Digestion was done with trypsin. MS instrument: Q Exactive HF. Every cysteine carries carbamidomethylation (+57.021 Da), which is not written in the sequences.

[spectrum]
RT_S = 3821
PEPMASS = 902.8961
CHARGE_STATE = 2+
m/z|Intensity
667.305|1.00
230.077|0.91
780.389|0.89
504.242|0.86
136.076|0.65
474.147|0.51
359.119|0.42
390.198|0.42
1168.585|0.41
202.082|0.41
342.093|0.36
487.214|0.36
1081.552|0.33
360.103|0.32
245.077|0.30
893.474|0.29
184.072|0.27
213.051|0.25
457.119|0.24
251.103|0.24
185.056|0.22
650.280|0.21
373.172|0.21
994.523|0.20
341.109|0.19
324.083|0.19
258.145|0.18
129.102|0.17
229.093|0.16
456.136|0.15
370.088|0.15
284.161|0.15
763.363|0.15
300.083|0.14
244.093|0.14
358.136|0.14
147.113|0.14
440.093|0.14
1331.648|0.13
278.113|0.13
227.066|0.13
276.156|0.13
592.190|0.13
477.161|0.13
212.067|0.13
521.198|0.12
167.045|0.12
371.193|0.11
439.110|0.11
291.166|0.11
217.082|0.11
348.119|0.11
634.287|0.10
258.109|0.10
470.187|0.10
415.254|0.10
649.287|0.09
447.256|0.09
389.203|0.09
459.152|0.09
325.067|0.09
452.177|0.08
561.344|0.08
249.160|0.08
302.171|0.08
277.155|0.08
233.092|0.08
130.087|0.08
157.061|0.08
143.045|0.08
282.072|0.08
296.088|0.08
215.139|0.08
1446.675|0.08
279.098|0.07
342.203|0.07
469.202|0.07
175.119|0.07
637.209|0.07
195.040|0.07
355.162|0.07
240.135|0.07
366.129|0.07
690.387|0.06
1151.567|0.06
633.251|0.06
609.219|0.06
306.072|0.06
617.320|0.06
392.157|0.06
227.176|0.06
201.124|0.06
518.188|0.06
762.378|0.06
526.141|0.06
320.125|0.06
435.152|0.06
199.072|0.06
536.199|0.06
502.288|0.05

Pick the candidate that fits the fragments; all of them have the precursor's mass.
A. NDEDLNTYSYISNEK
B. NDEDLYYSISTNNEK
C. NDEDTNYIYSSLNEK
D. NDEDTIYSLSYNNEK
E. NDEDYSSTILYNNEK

E: NDEDYSSTILYNNEK.

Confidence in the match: 0.99
Matched peaks: 667.305 -> y5, 230.077 -> b2, 780.389 -> y6, 504.242 -> y4, 136.076 -> imm. Y, 474.147 -> b4, 359.119 -> b3, 390.198 -> y3, 1168.585 -> y10, 202.082 -> a2, 342.093 -> b3-NH3, 487.214 -> y4-NH3, 1081.552 -> y9, 360.103 -> internal-DED, 245.077 -> internal-DE, 893.474 -> y7, 213.051 -> b2-NH3, 457.119 -> b4-NH3, 251.103 -> internal-YS, 650.280 -> y5-NH3, 373.172 -> y3-NH3, 994.523 -> y8, 341.109 -> b3-H2O, 258.145 -> y2-H2O, 129.102 -> y1-H2O, 229.093 -> internal-NN, 456.136 -> b4-H2O, 284.161 -> internal-STI-H2O, 763.363 -> y6-NH3, 244.093 -> internal-NE, 358.136 -> internal-NNE, 147.113 -> y1, 1331.648 -> y11, 278.113 -> internal-YN, 227.066 -> internal-DE-H2O, 276.156 -> y2, 212.067 -> b2-H2O, 521.198 -> internal-YNNE, 217.082 -> internal-DE-CO, 348.119 -> internal-DYS-H2O, 415.254 -> internal-STIL, 389.203 -> internal-SSTI, 249.160 -> internal-LY-CO, 302.171 -> internal-STI, 277.155 -> internal-LY, 233.092 -> internal-YS-H2O, 130.087 -> y1-NH3, 215.139 -> internal-TI, 1446.675 -> y12, 279.098 -> internal-DY, 637.209 -> b5, 366.129 -> internal-DYS, 1151.567 -> y10-NH3, 609.219 -> a5, 392.157 -> internal-YNN, 227.176 -> internal-IL, 762.378 -> y6-H2O